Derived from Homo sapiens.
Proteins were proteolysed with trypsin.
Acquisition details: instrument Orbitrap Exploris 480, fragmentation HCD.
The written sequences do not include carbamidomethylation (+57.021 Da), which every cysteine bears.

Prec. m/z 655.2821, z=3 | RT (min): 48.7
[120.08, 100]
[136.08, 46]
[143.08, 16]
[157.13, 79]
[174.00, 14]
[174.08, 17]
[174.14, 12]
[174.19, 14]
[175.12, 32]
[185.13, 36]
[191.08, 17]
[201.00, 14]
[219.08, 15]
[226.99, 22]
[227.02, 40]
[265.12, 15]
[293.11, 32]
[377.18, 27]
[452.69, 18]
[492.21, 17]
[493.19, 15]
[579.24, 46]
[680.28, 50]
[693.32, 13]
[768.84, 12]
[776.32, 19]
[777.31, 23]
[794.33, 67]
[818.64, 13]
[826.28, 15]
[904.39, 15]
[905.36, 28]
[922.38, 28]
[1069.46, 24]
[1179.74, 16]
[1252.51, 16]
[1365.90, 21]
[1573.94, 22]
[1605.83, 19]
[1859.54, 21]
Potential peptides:
1. ALSMYEEAFQNTSDSDR | very high
Mods: none; Formula: C81H122N22O33S; Calculated mass: 1962.8265 Da; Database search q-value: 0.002; Protein: Nuclear pore complex protein Nup98-Nup96 (NUP98, P52948); Species: Homo sapiens; Precursor neutral mass: 1962.824 Da; Residues whose order the peaks leave open: A1-L2, S3-A8, S15-D16
Ion assignments:
120.08,F immonium
157.13,a2
794.33,y7
680.28,y6
579.24,y5
136.08,Y immonium
185.13,b2
175.12,y1
293.11,int. YE
922.38,y8
905.36,y8-NH3
377.18,y3
1069.46,y9
777.31,y7-NH3
776.32,y7-H2O
452.69,y8-H2O++
492.21,y4
191.08,int. SM-CO
1252.51,y11-NH3
493.19,int. YEEA
904.39,y8-H2O
219.08,int. SM
265.12,int. YE-CO